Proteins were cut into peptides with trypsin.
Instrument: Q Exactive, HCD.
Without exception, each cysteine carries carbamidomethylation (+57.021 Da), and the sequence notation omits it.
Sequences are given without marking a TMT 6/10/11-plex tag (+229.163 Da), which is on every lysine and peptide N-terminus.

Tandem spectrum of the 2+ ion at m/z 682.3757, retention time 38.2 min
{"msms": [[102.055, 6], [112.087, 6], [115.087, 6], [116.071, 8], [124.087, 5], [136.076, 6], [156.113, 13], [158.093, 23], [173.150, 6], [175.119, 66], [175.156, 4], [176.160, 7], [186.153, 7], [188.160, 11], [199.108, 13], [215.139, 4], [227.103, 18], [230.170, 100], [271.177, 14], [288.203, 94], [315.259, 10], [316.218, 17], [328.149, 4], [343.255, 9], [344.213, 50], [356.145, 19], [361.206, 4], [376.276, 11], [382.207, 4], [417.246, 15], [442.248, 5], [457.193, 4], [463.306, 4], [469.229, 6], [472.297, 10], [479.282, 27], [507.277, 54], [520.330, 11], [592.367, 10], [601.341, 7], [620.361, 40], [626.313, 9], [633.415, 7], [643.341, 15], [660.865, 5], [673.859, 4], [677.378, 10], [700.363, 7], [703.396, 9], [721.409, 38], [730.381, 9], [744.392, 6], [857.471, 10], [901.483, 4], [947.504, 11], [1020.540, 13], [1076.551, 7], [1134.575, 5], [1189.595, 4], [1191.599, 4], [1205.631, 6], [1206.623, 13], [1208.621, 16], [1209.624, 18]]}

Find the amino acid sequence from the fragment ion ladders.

Precursor: m/z 682.3757; charge: 2+; neutral mass: 1362.737 Da.

y fragments, read from the C-terminus, starting with one water and one proton (19.018):
y1 175.119: +156.101 = R
y2 288.203: +113.084 = L/I
y3 417.246: +129.043 = E
y5 643.341: +226.095 = possibly E + P
y6 744.392: +101.051 = T
y7 857.471: +113.079 = L/I
y8 1020.540: +163.069 = Y
Taking the last y ion from MH+ leaves 343.20 = N with the terminal +229.16

Starting from a proton (1.007), the b series reads from the N-terminus:
b1 344.213: +343.206 = N with the terminal +229.16
b2 507.277: +163.064 = Y
b3 620.361: +113.084 = L/I
b4 721.409: +101.048 = T
b6 947.504: +226.095 = possibly E + P
b7 1076.551: +129.047 = E
MH+ minus water minus the last b ion: 269.18 = possibly L/I + R

From these steps alone: NYLT(226.095 Da)ELR. I and L are not distinguished.

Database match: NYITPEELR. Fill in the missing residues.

PE accounts for the 226.095 gap (calc. 226.095).
The peptide's calculated mass is 1362.735 Da.

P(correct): 99%
Fragment matches: 102.055 -> immonium E, 112.087 -> immonium R-17, 136.076 -> immonium Y, 158.093 -> y1-17, 175.119 -> y1, 199.108 -> internal-TP, 215.139 -> internal-IT, 227.103 -> internal-PE, 230.170 -> tag ion, 271.177 -> y2-17, 288.203 -> y2, 316.218 -> a1, 328.149 -> internal-TPE, 344.213 -> b1, 356.145 -> internal-PEE, 417.246 -> y3, 457.193 -> internal-TPEE, 469.229 -> internal-PEEL, 479.282 -> a2, 507.277 -> b2, 592.367 -> a3, 620.361 -> b3, 626.313 -> y5-17, 643.341 -> y5, 673.859 -> prec-17^2, 703.396 -> b4-18, 721.409 -> b4, 744.392 -> y6, 857.471 -> y7, 947.504 -> b6, 1020.540 -> y8, 1076.551 -> b7